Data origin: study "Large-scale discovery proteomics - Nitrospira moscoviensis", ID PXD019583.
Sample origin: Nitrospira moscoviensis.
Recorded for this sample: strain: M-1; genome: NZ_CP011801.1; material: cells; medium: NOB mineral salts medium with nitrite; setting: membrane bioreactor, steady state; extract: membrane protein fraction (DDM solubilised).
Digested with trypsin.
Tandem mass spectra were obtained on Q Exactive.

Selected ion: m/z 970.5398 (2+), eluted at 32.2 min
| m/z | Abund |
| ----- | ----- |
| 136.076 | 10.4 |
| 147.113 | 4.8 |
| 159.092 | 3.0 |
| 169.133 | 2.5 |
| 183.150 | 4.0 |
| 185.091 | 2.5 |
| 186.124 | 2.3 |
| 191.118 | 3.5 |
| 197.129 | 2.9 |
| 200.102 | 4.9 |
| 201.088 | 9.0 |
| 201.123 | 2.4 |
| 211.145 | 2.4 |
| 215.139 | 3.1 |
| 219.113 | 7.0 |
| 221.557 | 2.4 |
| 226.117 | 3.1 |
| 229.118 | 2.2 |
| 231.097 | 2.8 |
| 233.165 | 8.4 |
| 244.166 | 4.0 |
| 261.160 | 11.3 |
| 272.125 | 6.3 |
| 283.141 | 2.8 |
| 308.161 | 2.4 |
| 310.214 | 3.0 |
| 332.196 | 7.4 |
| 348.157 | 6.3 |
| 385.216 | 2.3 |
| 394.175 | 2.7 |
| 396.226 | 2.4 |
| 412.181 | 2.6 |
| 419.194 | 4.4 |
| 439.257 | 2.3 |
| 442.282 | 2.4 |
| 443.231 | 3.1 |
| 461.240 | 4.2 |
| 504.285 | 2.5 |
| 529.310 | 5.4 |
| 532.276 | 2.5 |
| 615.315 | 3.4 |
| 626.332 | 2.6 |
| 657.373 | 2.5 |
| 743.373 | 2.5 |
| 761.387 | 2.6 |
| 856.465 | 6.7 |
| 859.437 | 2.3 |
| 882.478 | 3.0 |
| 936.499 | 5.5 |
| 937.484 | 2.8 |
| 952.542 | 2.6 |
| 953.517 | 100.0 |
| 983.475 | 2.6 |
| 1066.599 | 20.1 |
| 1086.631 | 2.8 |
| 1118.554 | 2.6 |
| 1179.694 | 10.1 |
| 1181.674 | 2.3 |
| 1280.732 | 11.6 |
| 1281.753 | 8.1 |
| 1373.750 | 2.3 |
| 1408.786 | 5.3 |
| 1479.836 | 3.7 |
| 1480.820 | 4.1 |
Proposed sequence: LFAEAQTLIPGGVNSPVRA, 99%
Monoisotopic mass: 1939.0527 Da
Mass error: +6.4 ppm
Share of listed intensity explained: 74%
Termini: one end was not made by the enzyme
Marked peaks: 953.52: y10+, 1066.60: y11+, 1280.73: y13+, 261.16: b2+, 1179.69: y12+, 201.09: int. AE, 233.17: a2+, 332.20: b3+, 219.11: int. FA, 856.47: y9+, 348.16: int. FAE, 272.13: int. AEA, 936.50: y10-NH3+, 529.31: y5+, 1408.79: y14+, 200.10: int. AQ, 419.19: int. FAEA, 461.24: b4+, 183.15: int. IP-CO, 1479.84: y15+, 191.12: int. FA-CO, 443.23: b4-H2O+, 215.14: int. TL, 197.13: int. PV, 626.33: y6-NH3+, 761.39: b7+, 504.29: a5+, 532.28: b5+, 169.13: int. PV-CO, 743.37: b7-H2O+, 185.09: int. SP, 211.15: int. IP, 442.28: y4+